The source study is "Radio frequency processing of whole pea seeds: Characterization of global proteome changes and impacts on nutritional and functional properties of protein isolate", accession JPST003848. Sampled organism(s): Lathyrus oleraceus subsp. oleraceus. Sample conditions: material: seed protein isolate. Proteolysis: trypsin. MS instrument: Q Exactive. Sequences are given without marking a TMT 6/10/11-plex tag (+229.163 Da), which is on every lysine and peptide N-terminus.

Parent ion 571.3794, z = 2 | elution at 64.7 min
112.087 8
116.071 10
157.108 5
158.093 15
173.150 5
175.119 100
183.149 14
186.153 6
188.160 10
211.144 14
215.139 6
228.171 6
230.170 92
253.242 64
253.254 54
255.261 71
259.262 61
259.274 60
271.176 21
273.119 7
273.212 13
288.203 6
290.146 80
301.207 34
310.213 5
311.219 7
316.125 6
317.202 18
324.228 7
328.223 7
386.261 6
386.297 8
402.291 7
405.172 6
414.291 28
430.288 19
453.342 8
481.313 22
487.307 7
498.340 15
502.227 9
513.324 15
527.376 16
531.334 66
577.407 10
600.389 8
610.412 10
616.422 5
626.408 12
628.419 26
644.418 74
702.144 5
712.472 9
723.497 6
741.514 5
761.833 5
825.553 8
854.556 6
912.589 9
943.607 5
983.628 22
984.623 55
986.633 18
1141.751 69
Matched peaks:
112.087  imm(R-NH3)
157.108  y1-H2O
158.093  y1-NH3
175.119  y1
230.170  cleaved tag
271.176  y2-NH3
288.203  y2
310.213  int(LTL-H2O)
317.202  b1
324.228  int(LPI)
328.223  int(LTL)
402.291  a2
430.288  b2
481.313  y4-NH3
498.340  y4
513.324  b3-H2O
531.334  b3
616.422  a4
626.408  b4-H2O
644.418  b4
712.472  y6
825.553  y7
854.556  b6
1141.751  parent
Proposed peptide: SLTLPILR [confident]
Modified residues: only the fixed ones; Calculated monoisotopic mass: 1140.7433 Da; Explained intensity: 43%; Bond coverage: 6 of 7; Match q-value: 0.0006; Observed mass: 1140.744 Da